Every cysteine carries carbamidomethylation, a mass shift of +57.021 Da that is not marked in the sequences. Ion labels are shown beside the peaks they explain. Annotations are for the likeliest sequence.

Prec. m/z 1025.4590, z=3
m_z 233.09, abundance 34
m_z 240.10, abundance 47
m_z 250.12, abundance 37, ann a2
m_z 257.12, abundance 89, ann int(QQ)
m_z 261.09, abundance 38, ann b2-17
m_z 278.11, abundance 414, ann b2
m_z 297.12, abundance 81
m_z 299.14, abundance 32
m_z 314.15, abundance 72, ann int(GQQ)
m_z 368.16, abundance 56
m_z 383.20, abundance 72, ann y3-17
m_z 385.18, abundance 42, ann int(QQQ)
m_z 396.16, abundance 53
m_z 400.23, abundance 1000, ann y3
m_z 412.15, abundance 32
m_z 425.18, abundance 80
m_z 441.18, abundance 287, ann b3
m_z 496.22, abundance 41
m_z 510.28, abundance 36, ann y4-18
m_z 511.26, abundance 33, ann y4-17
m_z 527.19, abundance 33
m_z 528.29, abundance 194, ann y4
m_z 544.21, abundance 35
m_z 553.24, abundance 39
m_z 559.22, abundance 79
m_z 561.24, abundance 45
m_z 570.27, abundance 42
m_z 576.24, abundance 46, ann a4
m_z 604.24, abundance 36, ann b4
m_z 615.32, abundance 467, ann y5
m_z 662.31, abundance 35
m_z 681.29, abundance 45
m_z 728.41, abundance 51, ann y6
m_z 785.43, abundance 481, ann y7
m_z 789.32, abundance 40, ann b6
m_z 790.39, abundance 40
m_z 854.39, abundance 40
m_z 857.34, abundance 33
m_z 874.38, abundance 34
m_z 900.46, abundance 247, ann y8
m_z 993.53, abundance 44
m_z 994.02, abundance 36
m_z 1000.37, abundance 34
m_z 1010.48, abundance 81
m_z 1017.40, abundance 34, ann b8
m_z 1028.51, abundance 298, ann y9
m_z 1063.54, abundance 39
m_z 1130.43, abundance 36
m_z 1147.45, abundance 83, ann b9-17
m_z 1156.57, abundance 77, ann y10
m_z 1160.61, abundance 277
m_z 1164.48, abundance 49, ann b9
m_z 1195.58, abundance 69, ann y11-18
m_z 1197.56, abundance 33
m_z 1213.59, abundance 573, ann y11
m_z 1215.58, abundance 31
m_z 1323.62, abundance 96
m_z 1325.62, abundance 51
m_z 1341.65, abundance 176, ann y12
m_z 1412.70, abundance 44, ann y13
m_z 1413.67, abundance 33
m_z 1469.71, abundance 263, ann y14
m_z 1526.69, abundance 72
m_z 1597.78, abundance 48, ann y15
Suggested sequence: YNYYGQNNFGQQQGAQGQQDGLSQPQR
Estimated probability: 99%
PTMs: none
Chemical formula: C130H188N42O46
Explained intensity: 75%
Precursor neutral mass: 3073.355 Da
Stretches of unproven order: Y1-N2, G5-Q6, G10-Q12, P25-R27

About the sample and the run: Sample: Sordaria macrospora. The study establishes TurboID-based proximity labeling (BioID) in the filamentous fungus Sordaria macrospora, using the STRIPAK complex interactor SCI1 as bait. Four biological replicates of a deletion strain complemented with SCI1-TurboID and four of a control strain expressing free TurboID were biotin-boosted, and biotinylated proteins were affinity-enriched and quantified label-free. Experimental condition: material: mycelium; medium: Sordaria Westergaard's medium with 50 nM biotin and 40 mg/L arginine; time: 4 days growth; treatment: biotin boost 10 µM, 30 min; extract: biotin affinity purification (Strep-Tactin). Digestion protease: trypsin. Spectrometer: Q Exactive HF. Processing: isotope clusters collapsed and converted to charge 1; other peaks left as measured.